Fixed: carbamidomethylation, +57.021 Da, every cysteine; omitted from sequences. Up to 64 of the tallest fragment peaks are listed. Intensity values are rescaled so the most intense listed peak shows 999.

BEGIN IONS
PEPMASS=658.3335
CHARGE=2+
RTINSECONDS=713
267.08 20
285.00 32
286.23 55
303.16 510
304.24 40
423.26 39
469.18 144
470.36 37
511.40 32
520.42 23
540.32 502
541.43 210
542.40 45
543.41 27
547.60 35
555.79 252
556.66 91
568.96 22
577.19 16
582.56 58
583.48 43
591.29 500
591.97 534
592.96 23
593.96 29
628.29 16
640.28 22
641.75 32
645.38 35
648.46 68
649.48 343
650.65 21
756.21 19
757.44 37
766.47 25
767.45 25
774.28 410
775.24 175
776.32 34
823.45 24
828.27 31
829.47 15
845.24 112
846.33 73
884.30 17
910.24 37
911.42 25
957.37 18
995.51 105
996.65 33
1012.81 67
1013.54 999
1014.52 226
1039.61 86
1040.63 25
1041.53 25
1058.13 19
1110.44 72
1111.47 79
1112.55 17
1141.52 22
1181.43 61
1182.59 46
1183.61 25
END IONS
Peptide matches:
#1 EVIEAERADQR: 0.99
Formula: C53H90N18O21
Theoretical neutral mass: 1314.6528 Da
Precursor error: -0.3 ppm
Bonds covered: 6 of 10
Protein match: 30S ribosomal protein S1 (Amuc_0247, B2UME1)
Residues: 166-176
Species: Akkermansia muciniphila
Measured neutral mass: 1314.652 Da
Peak identities: y2 (303.16); y5 (645.38); y6 (774.28); y7 (845.24); y7²⁺ (423.26); y10²⁺ (593.96); b9 (1013.54); b10 (1141.52); y7-NH3 (828.27); b9-H2O (995.51); prec-H2O²⁺ (649.48); y6+i (775.24); y7+i (846.33); b9-H2O+i (996.65); b9+i (1014.52)

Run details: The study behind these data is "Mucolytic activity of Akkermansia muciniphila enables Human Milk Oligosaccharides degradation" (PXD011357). The specimen is from Akkermansia muciniphila ATCC BAA-835. Sample details: strain: Muc T (ATCC BAA-835); material: cells; genotype: wild type; medium: basal medium with 0.5% purified mucin; time: 15 h. Digest: trypsin. Spectra were recorded on LTQ Orbitrap using CID fragmentation. Fragment tolerance: 0.5 m/z.